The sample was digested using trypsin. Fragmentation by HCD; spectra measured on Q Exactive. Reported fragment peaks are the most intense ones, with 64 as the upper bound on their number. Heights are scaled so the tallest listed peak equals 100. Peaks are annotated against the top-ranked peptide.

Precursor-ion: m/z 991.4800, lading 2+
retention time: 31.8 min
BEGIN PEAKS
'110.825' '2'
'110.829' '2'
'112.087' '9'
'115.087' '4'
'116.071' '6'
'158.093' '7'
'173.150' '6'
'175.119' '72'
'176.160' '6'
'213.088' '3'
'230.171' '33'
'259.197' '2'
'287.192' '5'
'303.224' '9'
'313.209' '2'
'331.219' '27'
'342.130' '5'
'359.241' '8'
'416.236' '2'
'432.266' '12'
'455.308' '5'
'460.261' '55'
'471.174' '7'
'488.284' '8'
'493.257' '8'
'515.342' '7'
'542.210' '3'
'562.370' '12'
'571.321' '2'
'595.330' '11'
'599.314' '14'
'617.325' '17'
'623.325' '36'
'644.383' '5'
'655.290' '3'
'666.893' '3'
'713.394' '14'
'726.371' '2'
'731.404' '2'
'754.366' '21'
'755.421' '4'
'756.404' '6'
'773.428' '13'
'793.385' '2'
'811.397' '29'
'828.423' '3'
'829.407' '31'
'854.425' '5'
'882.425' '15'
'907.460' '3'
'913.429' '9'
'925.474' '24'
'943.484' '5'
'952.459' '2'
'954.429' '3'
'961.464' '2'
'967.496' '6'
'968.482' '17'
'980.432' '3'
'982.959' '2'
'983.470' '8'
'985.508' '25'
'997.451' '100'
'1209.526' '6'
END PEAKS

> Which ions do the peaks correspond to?
mz,ion
175.119,y1 +R
515.342,y4 +ALR
644.383,y5 +E
773.428,y6 +E
985.508,y8 +PD
493.257,y8++
331.219,b1 +(+229.16)-T
460.261,b2 +E
623.325,b3 +Y
754.366,b4 +M
882.425,b5 +Q
997.451,b6 +D
1209.526,b8 +PD
158.093,y1-NH3
313.209,y2-H2O
755.421,y6-H2O
756.404,y6-NH3
967.496,y8-H2O
968.482,y8-NH3
980.432,b6-NH3
303.224,a1
432.266,a2
595.330,a3
726.371,a4
854.425,a5
982.959,precursor-NH3++
213.088,internal DP
342.130,internal PDE
471.174,internal PDEE
542.210,internal PDEEA
655.290,internal PDEEAL
112.087,imm(R-NH3)
230.171,cleaved tag

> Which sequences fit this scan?
(+229.16)-TEYMQDPDEEALRR
Certainty: very strong